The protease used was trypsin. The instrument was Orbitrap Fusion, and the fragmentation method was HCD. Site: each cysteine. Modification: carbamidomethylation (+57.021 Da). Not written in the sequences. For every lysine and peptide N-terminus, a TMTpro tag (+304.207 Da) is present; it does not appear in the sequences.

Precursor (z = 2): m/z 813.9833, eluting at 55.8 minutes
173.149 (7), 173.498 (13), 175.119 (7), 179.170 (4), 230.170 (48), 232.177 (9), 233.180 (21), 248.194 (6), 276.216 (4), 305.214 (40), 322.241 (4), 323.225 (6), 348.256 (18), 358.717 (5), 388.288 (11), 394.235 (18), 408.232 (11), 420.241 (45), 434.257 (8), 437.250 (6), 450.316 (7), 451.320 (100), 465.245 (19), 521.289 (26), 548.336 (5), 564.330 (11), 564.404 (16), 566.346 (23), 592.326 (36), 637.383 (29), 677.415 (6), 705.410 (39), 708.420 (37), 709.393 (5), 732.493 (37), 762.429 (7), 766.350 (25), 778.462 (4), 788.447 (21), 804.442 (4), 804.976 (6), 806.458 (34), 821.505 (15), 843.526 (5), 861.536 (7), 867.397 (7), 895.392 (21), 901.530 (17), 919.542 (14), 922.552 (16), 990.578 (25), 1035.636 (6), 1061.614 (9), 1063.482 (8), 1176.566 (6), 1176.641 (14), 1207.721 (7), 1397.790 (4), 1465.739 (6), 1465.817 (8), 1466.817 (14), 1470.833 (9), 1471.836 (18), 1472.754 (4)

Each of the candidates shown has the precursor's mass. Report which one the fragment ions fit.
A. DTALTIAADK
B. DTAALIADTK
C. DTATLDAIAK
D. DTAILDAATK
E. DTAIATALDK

Select A (DTALTIAADK). Matched b and y fragment ions: 17 for A, 7 for B, 9 for C, 9 for D and 11 for E.

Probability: 99%
Matched peaks: 305.21 whole tag | 420.24 b1 | 451.32 y1 | 521.29 b2 | 548.34 y2-H2O | 564.33 a3 | 566.35 y2 | 592.33 b3 | 637.38 y3 | 677.42 a4 | 705.41 b4 | 708.42 y4 | 778.46 a5 | 788.45 b5-H2O | 804.98 prec-H2O(2+) | 806.46 b5 | 821.51 y5 | 901.53 b6-H2O | 919.54 b6 | 922.55 y6 | 990.58 b7 | 1035.64 y7 | 1061.61 b8 | 1176.64 b9 | 1207.72 y9